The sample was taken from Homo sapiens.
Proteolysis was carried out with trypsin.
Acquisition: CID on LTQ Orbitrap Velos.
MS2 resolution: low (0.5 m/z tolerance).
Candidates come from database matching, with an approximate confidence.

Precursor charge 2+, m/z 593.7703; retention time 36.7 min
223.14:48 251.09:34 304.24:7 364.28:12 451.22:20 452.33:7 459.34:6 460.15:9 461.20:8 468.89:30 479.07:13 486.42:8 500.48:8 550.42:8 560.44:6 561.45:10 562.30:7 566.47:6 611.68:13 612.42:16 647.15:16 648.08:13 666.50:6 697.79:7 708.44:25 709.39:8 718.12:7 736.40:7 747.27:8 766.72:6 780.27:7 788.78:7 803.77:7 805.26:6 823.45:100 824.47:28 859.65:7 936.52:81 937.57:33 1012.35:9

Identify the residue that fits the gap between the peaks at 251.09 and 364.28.
The spacing of 113.19 matches leucine or isoleucine (L/I), whose residue mass is 113.08.

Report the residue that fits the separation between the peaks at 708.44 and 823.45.
For a gap of 115.01, the match is aspartate (D), with residue mass 115.03.

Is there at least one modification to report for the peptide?
No, there is none to report.

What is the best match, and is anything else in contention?
SYIDEQFER
Estimated probability: 99%
Next best: none close

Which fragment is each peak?
a2 = 223.14, b2 = 251.09, y2 = 304.24, b3 = 364.28, y3 = 451.22, y3 M+1 = 452.33, y7(2+) = 468.89, b4 = 479.07, y8(2+) = 550.42, y4-18 = 561.45, y5 = 708.44, y5 M+1 = 709.39, b6 = 736.40, y6-18 = 805.26, y6 = 823.45, y6 M+1 = 824.47, y7 = 936.52, y7 M+1 = 937.57, b8 = 1012.35

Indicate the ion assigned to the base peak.
m/z 823.45 is due to y6, that is, the last 6 residues (DEQFER), charge 1+.

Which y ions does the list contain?
y2, y3, y5, y6, y7 and y8.

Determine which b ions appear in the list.
b2, b3, b4, b6 and b8.